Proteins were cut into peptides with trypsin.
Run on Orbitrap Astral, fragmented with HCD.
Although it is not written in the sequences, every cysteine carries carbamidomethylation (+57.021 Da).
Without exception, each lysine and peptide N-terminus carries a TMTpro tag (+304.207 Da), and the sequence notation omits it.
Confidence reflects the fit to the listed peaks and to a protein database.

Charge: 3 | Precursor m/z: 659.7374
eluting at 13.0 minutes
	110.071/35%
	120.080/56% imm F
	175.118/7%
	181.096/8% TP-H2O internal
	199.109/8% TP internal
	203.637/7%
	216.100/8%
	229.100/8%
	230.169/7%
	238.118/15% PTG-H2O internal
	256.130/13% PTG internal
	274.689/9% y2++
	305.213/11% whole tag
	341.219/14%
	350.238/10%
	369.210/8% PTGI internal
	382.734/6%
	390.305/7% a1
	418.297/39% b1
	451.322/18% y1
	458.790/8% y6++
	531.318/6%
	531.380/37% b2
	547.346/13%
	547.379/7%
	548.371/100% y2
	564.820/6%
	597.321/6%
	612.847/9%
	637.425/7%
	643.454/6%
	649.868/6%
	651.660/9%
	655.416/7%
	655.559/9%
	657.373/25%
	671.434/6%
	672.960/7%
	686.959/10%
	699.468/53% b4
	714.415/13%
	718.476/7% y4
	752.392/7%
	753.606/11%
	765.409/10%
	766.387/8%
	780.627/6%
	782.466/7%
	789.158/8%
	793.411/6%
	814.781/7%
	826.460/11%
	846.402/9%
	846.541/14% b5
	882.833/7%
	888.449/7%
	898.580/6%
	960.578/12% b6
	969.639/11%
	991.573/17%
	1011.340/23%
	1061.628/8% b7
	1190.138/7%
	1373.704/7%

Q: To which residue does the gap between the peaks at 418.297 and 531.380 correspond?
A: Spacing 113.083 -> leucine or isoleucine (L/I), residue mass 113.084.

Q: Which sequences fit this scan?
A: LLPAFNTPTGIPK
P(correct): 0.99
Runners-up: none close

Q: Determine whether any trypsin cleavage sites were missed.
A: It has none.

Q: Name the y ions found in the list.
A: y1, y2, y4 and y6.

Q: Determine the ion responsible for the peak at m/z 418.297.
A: Assignment for m/z 418.297: b1, i.e. the first residue (L), charge 1+.

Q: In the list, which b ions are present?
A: b1, b2, b4, b5, b6 and b7.